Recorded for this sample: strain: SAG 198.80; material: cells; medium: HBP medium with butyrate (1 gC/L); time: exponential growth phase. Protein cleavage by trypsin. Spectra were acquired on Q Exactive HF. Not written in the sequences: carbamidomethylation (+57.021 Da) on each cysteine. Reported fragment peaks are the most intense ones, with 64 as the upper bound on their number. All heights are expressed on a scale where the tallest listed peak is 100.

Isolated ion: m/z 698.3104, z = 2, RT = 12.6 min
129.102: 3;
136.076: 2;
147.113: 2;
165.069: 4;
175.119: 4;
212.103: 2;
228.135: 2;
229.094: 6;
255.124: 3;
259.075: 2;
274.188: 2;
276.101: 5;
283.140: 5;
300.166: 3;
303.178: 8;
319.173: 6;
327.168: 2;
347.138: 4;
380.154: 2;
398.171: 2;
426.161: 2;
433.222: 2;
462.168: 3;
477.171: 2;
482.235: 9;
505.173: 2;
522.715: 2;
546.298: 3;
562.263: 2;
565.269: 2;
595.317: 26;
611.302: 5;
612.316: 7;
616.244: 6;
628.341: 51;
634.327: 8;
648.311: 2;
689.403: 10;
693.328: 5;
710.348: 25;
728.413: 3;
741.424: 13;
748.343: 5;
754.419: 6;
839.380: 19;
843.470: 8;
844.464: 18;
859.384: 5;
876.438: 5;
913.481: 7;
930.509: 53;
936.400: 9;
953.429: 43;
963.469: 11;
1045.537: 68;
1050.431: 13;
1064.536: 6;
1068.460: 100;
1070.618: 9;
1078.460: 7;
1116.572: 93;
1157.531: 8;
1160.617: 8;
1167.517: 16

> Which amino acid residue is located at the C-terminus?
R, that is, arginine.

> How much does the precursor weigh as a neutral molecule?
First m/z − 1.00728, then × 2: 1394.606 Da.

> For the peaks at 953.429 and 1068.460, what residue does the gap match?
Here the gap is 115.031, a match for aspartate (D) with its residue mass of 115.027.

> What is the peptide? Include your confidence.
1. GGNVDNEDLYSGR (99%)

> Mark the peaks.
1068.460 y9, 953.429 y8, 595.317 y5, 710.348 y6, 839.380 y7, 1167.517 y10, 1050.431 y9-H2O, 936.400 y8-NH3, 482.235 y4, 319.173 y3, 229.094 b3, 693.328 y6-NH3, 175.119 y1, 426.161 b5-NH3, 136.076 imm. Y

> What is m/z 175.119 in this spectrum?
The peak at m/z 175.119 is the ion y1, which here means the last residue (R), charge 1+.

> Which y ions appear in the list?
y1, y3, y4, y5, y6, y7, y8, y9 and y10.

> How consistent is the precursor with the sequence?
Expected m/z 698.3104; deviation 0.0 ppm.